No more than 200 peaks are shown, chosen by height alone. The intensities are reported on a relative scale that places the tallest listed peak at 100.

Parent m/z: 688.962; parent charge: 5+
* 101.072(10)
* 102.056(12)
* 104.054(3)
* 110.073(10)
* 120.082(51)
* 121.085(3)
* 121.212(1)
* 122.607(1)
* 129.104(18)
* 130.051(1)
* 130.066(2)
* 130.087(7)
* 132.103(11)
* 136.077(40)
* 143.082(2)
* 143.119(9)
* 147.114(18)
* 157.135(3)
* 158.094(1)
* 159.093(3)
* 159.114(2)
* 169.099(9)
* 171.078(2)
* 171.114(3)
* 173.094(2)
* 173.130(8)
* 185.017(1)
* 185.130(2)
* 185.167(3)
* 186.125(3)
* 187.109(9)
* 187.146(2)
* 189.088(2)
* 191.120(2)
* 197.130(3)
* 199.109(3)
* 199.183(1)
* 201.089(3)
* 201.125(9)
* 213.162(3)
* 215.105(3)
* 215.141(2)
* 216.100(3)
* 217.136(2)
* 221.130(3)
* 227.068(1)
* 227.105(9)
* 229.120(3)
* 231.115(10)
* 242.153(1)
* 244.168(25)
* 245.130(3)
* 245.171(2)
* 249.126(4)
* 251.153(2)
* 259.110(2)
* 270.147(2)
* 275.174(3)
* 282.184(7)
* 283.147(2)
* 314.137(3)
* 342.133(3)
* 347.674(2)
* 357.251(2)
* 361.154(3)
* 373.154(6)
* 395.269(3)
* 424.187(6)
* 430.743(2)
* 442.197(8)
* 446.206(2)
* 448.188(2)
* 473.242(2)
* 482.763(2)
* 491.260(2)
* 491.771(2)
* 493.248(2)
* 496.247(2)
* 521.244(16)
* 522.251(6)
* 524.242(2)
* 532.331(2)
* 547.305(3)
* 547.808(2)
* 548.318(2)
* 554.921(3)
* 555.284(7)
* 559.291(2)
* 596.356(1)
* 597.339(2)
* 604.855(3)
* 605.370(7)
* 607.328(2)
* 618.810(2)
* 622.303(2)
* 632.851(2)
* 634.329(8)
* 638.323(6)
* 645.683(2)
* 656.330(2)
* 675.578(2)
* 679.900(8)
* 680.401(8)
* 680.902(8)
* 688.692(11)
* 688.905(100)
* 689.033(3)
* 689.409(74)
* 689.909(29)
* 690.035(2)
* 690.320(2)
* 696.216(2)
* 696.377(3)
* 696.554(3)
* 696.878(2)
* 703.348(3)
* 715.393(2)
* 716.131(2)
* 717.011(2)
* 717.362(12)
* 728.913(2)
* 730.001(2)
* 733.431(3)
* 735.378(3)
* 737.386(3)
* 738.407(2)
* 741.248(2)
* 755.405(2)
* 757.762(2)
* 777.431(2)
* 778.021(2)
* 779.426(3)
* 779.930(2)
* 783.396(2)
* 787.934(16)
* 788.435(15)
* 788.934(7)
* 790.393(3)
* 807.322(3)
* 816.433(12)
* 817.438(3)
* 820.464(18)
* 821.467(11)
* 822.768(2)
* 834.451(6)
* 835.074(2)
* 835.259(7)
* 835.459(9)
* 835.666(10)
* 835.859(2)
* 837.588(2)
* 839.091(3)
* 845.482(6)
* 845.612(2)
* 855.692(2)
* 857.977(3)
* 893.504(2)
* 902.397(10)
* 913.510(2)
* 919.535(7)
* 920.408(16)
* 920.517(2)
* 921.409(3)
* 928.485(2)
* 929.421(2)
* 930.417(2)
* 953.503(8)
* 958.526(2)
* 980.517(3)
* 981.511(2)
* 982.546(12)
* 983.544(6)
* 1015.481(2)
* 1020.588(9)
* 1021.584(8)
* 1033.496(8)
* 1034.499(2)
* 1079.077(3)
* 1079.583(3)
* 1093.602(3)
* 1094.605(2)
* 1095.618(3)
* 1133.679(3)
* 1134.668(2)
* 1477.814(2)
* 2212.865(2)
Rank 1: YSQPEDSLIPFFEITVPESQLTVSQFTLPK
Probability: 0.90
Modified residues: none
Explained intensity: 37%
From protein: Apolipoprotein B-100 (APOB, P04114)
Species: Homo sapiens
Precursor neutral mass: 3439.774 Da
Stretches of unproven order: Y1-S7, P10-V16, E18-Q20, F26-T27
Assignments: 101.07 imm. Q, 102.06 imm. E, 120.08 imm. F, 121.09 imm. F 13C, 129.10 y1-H2O, 130.09 y1-NH3, 136.08 imm. Y, 147.11 y1, 244.17 y2, 245.17 y2 13C, 314.14 internal-PES, 342.13 internal-PED, 357.25 y3, 361.15 b3-H2O, 442.20 internal-SQPE, 521.24 internal-PFFE, 522.25 internal-PFFE 13C, 555.28 internal-PESQL, 605.37 y5, 634.33 internal-PFFEI, 656.33 internal-PESQLT, 733.43 y6, 735.38 internal-PFFEIT, 779.43 y14-NH3^2, 779.93 y14-NH3^2 13C, 787.93 y14^2, 788.44 y14^2 13C, 788.93 y14^2 13C2, 807.32 b7, 820.46 y7, 821.47 y7 13C, 902.40 b8-H2O, 919.54 y8, 920.41 b8, 921.41 b8 13C, 1015.48 b9-H2O, 1020.59 y9, 1021.58 y9 13C, 1033.50 b9, 1034.50 b9 13C, 1133.68 y10, 1477.81 y13

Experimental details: Sample origin: Homo sapiens. Sample conditions: material: blood plasma; clinical group: obesity; extract: undepleted plasma digest. enzyme=trypsin. Fragmentation: HCD.